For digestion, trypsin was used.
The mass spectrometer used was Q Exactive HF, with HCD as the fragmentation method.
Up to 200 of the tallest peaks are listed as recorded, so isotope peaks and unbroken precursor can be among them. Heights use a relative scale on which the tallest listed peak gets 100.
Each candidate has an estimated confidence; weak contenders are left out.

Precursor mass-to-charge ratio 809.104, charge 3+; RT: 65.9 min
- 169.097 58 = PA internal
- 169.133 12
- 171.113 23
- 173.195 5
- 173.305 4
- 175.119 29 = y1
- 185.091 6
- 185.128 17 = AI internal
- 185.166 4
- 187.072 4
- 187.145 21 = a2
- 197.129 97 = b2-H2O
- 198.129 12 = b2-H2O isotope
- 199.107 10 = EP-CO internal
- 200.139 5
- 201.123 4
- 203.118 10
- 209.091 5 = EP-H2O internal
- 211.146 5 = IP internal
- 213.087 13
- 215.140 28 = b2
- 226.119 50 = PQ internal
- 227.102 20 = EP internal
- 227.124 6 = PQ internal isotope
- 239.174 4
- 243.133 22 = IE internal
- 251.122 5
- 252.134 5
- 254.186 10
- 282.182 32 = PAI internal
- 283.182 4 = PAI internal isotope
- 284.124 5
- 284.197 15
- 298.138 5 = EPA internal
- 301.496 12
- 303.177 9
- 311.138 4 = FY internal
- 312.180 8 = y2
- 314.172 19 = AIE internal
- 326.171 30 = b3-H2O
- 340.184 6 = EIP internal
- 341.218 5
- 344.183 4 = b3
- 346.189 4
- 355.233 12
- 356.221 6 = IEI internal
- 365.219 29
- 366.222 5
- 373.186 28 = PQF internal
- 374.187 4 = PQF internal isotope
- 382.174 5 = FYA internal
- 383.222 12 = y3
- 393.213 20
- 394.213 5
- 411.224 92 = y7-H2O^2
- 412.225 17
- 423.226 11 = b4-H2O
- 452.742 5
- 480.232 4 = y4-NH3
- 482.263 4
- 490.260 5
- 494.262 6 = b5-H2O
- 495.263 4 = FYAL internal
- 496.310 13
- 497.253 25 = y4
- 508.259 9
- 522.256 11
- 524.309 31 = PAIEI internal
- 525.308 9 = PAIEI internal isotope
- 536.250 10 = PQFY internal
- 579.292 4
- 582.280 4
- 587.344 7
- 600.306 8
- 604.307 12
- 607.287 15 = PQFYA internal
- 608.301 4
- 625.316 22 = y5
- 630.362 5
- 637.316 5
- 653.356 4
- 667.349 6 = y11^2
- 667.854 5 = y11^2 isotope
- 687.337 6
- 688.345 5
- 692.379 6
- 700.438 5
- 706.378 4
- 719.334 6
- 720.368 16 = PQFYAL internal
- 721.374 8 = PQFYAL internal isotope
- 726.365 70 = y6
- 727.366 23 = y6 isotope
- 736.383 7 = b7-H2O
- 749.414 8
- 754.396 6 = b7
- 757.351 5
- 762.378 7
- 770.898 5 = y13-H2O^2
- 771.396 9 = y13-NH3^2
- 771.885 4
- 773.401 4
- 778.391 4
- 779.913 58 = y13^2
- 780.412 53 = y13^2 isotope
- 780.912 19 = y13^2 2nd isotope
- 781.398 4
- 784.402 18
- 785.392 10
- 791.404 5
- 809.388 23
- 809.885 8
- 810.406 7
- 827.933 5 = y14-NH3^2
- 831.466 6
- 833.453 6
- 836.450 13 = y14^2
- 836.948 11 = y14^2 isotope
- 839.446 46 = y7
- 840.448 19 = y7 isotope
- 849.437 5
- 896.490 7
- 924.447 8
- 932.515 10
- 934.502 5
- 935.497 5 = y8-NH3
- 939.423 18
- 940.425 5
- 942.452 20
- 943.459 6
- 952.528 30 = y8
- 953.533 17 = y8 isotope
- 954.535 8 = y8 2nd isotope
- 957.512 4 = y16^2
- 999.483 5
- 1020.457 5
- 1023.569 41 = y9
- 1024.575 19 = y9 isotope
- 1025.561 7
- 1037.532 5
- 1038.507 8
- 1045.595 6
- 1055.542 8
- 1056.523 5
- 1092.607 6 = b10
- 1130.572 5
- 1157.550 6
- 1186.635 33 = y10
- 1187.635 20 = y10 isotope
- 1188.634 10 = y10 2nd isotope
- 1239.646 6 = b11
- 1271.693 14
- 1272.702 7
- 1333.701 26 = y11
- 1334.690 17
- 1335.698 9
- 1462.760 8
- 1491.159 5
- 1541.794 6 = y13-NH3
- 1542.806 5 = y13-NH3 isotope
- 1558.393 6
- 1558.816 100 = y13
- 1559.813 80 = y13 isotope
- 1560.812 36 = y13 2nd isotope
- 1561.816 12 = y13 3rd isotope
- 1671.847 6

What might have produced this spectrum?
LTEPAIEIPQFYALLTQNAHR
Certainty: near certain